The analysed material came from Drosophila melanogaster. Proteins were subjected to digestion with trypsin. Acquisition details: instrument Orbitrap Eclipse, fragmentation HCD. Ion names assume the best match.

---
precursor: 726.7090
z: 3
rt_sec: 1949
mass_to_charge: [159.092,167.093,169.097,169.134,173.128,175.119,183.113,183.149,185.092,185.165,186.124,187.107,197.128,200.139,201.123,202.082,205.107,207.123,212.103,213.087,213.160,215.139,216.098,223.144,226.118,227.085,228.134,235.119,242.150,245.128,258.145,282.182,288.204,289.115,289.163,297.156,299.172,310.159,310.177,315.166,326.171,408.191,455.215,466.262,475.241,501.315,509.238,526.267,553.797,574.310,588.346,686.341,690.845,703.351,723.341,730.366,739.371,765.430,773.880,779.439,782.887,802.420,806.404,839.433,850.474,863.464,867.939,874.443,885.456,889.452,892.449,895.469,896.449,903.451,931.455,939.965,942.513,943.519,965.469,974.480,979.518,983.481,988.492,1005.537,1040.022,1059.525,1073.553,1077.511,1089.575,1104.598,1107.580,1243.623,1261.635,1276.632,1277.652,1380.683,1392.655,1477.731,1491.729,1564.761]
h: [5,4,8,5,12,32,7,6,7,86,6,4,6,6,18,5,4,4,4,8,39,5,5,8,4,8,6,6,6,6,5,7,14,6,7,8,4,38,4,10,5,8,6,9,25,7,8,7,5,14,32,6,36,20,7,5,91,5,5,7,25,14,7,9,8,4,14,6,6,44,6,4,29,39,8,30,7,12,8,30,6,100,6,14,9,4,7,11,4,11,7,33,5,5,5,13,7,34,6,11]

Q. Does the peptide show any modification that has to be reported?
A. Yes. What should be reported: biotinylation on K11.

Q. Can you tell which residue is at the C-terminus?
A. That is arginine (R).

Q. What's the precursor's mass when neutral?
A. 2177.105 Da; that is (m/z − 1.00728) times 3.

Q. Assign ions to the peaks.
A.
175.119: y1
289.163: y2
475.241: y3
574.310: y4
703.351: y5
802.420: y6
889.452: y7
1243.623: y8
1380.683: y9
690.845: y9 2+
1477.731: y10
739.371: y10 2+
1564.761: y11
782.887: y11 2+
839.433: y12 2+
867.939: y13 2+
896.449: y14 2+
939.965: y15 2+
983.481: y16 2+
1040.022: y17 2+
213.160: b2
730.366: y10-H2O 2+
773.880: y11-H2O 2+
931.455: y15-NH3 2+
974.480: y16-H2O 2+
282.182: b3-H2O
185.165: a2
169.097: int. SV-H2O
173.128: int. LS-CO
183.113: int. LS-H2O
185.092: int. SP
187.107: int. SV
201.123: int. LS
202.082: int. SGG
207.123: int. PH-CO
228.134: int. GGL
235.119: int. PH
258.145: int. GLS
289.115: int. SSGG
315.166: int. SGGL
159.092: imm W

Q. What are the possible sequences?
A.
1. VLSSGGLSPHK[Biotin]SVEVWNR (90%)

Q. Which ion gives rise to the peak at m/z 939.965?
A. The signal at m/z 939.965 corresponds to y15 2+, namely the last 15 residues (SGGLSPHKSVEVWNR), charge 2+.

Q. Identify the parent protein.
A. Protein suppressor of forked (su(f), P25991), residues 503 to 520.

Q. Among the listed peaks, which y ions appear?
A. y1, y2, y3, y4, y5, y6, y7, y8, y9, y10, y11, y12, y13, y14, y15, y16 and y17.